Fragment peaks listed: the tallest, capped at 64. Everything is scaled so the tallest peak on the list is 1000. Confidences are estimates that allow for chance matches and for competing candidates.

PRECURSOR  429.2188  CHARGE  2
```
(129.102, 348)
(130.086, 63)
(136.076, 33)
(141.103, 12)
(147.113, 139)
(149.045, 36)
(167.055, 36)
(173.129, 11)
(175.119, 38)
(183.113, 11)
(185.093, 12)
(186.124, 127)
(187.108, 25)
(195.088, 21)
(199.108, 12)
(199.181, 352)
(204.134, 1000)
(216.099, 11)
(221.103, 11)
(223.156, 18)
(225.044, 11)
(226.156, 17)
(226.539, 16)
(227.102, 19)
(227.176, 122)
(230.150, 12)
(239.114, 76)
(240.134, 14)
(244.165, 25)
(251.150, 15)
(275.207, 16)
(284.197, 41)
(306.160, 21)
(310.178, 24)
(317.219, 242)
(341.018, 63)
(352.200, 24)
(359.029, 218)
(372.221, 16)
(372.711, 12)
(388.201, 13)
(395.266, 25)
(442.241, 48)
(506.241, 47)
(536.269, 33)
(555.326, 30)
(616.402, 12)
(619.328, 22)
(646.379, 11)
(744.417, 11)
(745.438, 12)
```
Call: THIPM(ox)SR
Estimated probability: 90%
Modifications: oxidation on M5; Molecular formula: C35H60N12O11S; Calculated monoisotopic mass: 856.4225 Da; Bonds covered: 3 of 6; From protein: Aspartate--tRNA ligase (aspS, H9UEJ4); Taxon: Fervidobacterium pennivorans; Observed mass: 856.423 Da; Stretches of unproven order: T1-H2, P4-S6
Ions assigned: 175.119 (y1), 221.103 (b2-H2O), 239.114 (b2), 352.200 (b3), 442.241 (y4-CH4SO), 506.241 (y4), 555.326 (y5-CH4SO), 619.328 (y5)

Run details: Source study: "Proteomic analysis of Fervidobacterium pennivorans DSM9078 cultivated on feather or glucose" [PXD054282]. The sample derives from Fervidobacterium pennivorans DSM 9078. Conditions of this sample: strain: DSM 9078; genome: CP003260. Digestion was done with trypsin. The mass spectrometer was Orbitrap Exploris 480.